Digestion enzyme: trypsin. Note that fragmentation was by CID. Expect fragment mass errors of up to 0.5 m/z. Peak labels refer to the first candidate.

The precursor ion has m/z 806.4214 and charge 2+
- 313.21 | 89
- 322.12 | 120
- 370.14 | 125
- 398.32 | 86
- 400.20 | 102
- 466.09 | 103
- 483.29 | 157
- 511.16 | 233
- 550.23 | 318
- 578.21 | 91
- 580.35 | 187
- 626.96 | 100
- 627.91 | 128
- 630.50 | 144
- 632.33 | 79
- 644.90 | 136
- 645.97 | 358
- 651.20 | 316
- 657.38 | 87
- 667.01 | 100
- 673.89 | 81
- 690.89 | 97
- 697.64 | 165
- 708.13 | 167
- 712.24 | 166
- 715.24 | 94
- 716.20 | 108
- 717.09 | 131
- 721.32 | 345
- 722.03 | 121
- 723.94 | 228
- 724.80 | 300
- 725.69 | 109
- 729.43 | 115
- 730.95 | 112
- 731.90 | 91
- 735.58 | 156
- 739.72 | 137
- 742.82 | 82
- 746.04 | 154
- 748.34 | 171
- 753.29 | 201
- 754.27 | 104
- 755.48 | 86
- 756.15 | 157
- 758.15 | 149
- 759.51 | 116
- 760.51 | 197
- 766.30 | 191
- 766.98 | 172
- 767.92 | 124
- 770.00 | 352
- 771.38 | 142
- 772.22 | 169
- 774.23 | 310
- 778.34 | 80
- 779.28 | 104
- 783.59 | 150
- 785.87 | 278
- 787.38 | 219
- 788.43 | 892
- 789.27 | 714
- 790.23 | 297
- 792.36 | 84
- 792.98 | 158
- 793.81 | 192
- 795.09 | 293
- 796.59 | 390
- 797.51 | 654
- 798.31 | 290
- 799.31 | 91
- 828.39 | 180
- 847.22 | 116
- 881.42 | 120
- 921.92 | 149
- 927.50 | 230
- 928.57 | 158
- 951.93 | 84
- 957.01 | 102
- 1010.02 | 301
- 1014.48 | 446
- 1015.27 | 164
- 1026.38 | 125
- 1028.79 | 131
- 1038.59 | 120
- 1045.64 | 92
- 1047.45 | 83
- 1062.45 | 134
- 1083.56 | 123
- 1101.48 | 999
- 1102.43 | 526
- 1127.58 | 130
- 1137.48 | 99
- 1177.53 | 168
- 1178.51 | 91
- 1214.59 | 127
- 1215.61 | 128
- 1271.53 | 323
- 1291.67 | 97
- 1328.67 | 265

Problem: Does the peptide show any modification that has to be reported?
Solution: Negative.

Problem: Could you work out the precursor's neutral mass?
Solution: M = (m/z − 1.00728) × 2 = 1610.828 Da.

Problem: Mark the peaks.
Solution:
- y2, 322.12
- y4, 550.23
- y5, 651.20
- y7, 927.50
- y8, 1014.48
- y9, 1101.48
- y10, 1214.59
- y11, 1271.53
- y12, 1328.67
- y13++, 721.32
- b5, 398.32
- b6, 511.16
- b11, 1062.45
- b12, 1177.53
- b7-H2O, 580.35
- a4, 313.21
- a5, 370.14
- a6, 483.29
- prec-H2O++, 797.51
- y7 M+1, 928.57
- y9 M+1, 1102.43
- b12 M+1, 1178.51

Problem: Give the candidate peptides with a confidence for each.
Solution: LGIGGLSSEFTDIFR [confident, 99%]

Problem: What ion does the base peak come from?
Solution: The ion y9 accounts for m/z 1101.48: the last 9 residues (SSEFTDIFR), charge 1+.

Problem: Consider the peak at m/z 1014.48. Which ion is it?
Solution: m/z 1014.48, ion y8, the last 8 residues (SEFTDIFR), charge 1+.

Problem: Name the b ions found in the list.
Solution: b5, b6, b11 and b12.

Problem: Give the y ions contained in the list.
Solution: y2, y4, y5, y7, y8, y9, y10, y11, y12 and y13.